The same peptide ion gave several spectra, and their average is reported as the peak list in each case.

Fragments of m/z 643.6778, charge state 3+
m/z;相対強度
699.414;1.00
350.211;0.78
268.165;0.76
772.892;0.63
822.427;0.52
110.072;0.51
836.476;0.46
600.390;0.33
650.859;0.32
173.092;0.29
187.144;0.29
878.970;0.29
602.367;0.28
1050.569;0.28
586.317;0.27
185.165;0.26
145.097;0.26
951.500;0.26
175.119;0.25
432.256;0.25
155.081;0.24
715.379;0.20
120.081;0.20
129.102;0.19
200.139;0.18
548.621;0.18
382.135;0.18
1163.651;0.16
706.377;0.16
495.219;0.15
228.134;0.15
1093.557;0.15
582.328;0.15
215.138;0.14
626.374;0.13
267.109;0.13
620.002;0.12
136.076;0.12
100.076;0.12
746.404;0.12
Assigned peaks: 175.119: y1 +R | 432.256: y4 +AVS | 602.367: y6 +GL | 699.414: y7 +P | 350.211: y7^2+ | 836.476: y8 +H | 951.500: y9 +D | 1050.569: y10 +V | 1163.651: y11 +L | 582.328: y11^2+ | 650.859: y12^2+ +H | 715.379: y13^2+ +E | 772.892: y14^2+ +D | 822.427: y15^2+ +V | 548.621: y15^3+ | 878.970: y16^2+ +L | 586.317: y16^3+ | 620.002: y17^3+ +T | 173.092: b2 +AT | 1093.557: b10 | 706.377: y13-H2O^2+ | 155.081: b2-H2O | 268.165: b3-H2O | 145.097: a2 | 187.144: int. TL-CO | 215.138: int. TL | 267.109: int. EH | 382.135: int. DEH | 495.219: int. DEHL | 110.072: Imm-H
Candidate sequences:
1) ATLVDEHLVDHPGLAVSR - confident
PTMs: none
Intensity explained: 84%
Bonds covered: 14 of 17
Protein's organism: Escherichia coli
Stretches of unproven order: G13-L14, A15-S17

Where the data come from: The sample material stems from Escherichia coli. Tandem mass spectra were obtained by HCD.